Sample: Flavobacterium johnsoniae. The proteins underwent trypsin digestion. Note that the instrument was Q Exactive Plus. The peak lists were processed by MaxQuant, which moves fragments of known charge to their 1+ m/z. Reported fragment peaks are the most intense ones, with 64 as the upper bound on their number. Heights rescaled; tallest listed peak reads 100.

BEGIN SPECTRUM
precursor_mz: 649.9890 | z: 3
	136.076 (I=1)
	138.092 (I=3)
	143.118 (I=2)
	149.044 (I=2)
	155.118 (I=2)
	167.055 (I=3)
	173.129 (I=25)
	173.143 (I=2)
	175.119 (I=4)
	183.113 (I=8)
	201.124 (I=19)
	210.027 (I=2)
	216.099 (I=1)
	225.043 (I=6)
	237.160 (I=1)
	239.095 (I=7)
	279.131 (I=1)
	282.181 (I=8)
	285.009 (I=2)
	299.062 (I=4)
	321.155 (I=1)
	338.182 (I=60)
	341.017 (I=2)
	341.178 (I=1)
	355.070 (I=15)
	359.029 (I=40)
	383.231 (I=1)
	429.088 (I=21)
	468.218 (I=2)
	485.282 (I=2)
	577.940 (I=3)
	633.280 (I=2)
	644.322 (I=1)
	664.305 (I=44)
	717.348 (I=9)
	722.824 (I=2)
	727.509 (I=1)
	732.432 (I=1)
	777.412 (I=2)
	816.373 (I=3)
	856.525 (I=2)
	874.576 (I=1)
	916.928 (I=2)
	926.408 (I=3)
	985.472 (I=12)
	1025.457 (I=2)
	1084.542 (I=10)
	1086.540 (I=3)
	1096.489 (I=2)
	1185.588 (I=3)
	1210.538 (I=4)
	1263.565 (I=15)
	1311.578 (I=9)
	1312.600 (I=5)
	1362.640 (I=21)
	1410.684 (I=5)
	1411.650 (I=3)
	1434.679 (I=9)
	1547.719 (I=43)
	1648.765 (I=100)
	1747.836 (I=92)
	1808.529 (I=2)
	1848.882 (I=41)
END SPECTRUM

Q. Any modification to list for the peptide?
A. None.

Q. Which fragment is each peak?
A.
175.119: y1 +R
338.182: y2 +Y
664.305: y5 +PND
468.218: y7²⁺ +RD
1263.565: y10 +AQE
1362.640: y11 +V
717.348: y12²⁺ +A
1547.719: y13 +N
1648.765: y14 +T
1747.836: y15 +V
1848.882: y16 +T
201.124: b2 +VT
321.155: y2-NH3
816.373: y14-NH3²⁺
183.113: b2-H2O
282.181: b3-H2O
383.231: b4-H2O
173.129: a2
216.099: internal TN
136.076: imm. Y

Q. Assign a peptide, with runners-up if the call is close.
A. VTVTNAVAQERDPNDYR 0.99

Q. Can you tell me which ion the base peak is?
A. The ion at m/z 1648.765 is y14, corresponding to the last 14 residues (TNAVAQERDPNDYR), charge 1+.

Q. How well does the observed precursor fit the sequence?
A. theoretical_mz=649.9888; error=+0.3 ppm.

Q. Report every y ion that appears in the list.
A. y1, y2, y5, y7, y10, y11, y12, y13, y14, y15 and y16.

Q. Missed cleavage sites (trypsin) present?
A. 1: after R11.